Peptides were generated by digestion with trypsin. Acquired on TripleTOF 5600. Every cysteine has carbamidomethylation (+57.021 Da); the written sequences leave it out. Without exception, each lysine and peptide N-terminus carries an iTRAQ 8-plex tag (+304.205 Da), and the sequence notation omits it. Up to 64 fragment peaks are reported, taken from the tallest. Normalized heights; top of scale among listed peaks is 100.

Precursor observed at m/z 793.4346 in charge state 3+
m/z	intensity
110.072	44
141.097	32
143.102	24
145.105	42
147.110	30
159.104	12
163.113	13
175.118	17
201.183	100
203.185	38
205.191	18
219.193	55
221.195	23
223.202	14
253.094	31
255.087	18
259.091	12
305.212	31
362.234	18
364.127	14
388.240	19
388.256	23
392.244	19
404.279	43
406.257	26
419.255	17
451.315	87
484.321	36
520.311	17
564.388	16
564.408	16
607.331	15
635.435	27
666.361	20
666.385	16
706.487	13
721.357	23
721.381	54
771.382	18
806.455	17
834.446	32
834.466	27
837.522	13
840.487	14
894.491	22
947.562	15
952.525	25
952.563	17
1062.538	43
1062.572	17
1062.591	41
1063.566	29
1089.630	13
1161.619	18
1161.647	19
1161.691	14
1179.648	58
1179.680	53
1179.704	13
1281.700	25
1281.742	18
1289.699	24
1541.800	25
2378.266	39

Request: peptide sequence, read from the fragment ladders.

With a charge of 3+, the precursor at m/z 793.4346 amounts to 2377.282 Da as a neutral molecule.

The y series is read from the C-terminus and starts from water plus a proton (19.018):
y1 451.315: +432.297 = K(+304.21)
y2 564.408: +113.093 = L/I
y3 635.435: +71.027 = A
y4 706.487: +71.052 = A
y5 837.522: +131.035 = M
The whole peptide (MH+) lies 1540.77 above the last y ion, matching a stretch of undetermined residues

For the b series, read from the N-terminus and start from a proton (1.007):
b1 392.244: +391.237 = S with the terminal +304.21
b2 520.311: +128.067 = Q
b3 607.331: +87.020 = S
b? 721.381: +114.050 = maybe N, or G + G
b? 834.466: +113.085 = L/I
b? 947.562: +113.096 = L/I
b? 1062.572: +115.010 = D
b? 1161.647: +99.075 = V
b? 1289.699: +128.052 = Q
b? 1541.800: +252.101 = a gap (could be D + H, in either order)

Combined: SQS{114.050}LLDVQ{252.101}MAALK. These steps give only the mass of each gap. L is written for L/I.

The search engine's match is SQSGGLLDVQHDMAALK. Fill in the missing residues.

Gap 114.050 -> GG (114.043)
Gap 252.101 -> HD (252.086)
Total: 2377.289 Da calculated, 2377.282 Da from the precursor.

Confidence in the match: 99%
Fragment ions:
m/z 451.315: y1
m/z 721.381: b5
m/z 110.072: imm H
m/z 305.212: cleaved tag
m/z 635.435: y3
m/z 834.466: b6
m/z 1541.800: b12
m/z 952.525: y6
m/z 1289.699: b10
m/z 392.244: b1
m/z 1161.647: b9
m/z 771.382: b12++
m/z 1062.572: b8
m/z 419.255: y5++
m/z 520.311: b2
m/z 564.408: y2
m/z 947.562: b7
m/z 607.331: b3
m/z 837.522: y5
m/z 706.487: y4